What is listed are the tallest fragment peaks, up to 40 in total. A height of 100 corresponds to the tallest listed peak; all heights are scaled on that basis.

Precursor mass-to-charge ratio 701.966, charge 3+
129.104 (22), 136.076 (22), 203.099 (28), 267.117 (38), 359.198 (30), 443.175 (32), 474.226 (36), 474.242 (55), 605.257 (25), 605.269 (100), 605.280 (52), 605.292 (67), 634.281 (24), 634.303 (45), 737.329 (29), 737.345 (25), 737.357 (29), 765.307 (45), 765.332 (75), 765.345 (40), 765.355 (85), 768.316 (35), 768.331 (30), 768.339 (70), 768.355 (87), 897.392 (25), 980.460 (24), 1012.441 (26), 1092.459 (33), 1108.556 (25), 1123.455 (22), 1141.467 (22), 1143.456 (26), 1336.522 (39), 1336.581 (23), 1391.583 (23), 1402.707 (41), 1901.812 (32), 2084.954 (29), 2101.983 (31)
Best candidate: DSFRQMPTEDEYMDRPS
How sure: very strong, 99%
Mods: none; Molecular formula: C87H130N24O33S2; Protein's organism: Homo sapiens; Order not shown by the fragments: D1-Q5, P7-T8, P16-S17
Peak identities: 136.08 (Imm-Y) | 203.10 (y2) | 359.20 (y3) | 443.18 (int PTED) | 474.23 (y4) | 605.27 (y5) | 634.30 (b5) | 737.35 (a6) | 765.33 (b6) | 768.33 (y6) | 897.39 (y7) | 1012.44 (y8) | 1092.46 (b9) | 1123.46 (y9-18) | 1141.47 (y9) | 1336.52 (b11) | 1901.81 (b15)

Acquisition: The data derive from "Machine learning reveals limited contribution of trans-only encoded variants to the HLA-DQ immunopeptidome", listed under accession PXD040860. Organism: Homo sapiens. Recorded for this sample: run type: fraction series; strain: IHW09063; material: HLA-homozygous B lymphoblastoid cells; medium: RPMI with 15% fetal bovine serum and sodium pyruvate; extract: HLA-DQ-bound peptides (SPVL3 antibody affinity eluate); fraction: RP-HPLC fraction 19. These are peptides measured without any protease digest. Run on TripleTOF 5600.